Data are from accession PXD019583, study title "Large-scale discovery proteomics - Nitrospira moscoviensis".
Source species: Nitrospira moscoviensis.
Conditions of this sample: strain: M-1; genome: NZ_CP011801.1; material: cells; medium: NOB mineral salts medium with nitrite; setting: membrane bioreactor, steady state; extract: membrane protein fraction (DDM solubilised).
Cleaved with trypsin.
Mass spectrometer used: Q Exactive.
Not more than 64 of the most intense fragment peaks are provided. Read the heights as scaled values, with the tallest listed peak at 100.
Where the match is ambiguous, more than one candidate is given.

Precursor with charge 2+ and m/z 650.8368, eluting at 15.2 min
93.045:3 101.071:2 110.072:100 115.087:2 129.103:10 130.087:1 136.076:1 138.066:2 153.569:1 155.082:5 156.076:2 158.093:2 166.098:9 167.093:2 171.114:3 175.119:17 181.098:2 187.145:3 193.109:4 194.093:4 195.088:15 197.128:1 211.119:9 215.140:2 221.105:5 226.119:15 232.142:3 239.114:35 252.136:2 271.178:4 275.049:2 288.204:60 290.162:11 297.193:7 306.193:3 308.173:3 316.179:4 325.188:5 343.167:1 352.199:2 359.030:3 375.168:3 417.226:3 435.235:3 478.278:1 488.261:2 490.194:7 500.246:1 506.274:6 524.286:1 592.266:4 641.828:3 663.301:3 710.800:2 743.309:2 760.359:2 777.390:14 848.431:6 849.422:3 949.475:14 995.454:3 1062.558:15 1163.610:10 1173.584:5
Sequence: HTLTAPYNDIR 99%
Modifications: none
Molecular formula: C57H89N17O18
Error: +1.5 ppm
Share of listed intensity explained: 69%
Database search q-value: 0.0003
Source protein: Glutamate-1-semialdehyde 2,1-aminomutase (hemL, A0A0K2GJ57)
Measured neutral mass: 1299.659 Da
Order not shown by the fragments: P6-D9
Assigned peaks: 110.07 -> imm(H), 288.20 -> y2+, 239.11 -> b2+, 175.12 -> y1+, 1062.56 -> y9+, 777.39 -> y6+, 949.48 -> y8+, 1163.61 -> y10+, 211.12 -> a2+, 490.19 -> int. PYND, 848.43 -> y7+, 506.27 -> b5-H2O+, 221.11 -> b2-H2O+, 271.18 -> y2-NH3+, 187.15 -> int. TL-CO, 995.45 -> b9-H2O+, 641.83 -> parent-H2O++, 435.24 -> b4-H2O+, 375.17 -> int. PYN, 215.14 -> int. TL, 158.09 -> y1-NH3+, 352.20 -> b3+, 760.36 -> y6-NH3+, 197.13 -> int. TL-H2O, 524.29 -> b5+, 136.08 -> imm(Y), 500.25 -> y4-NH3+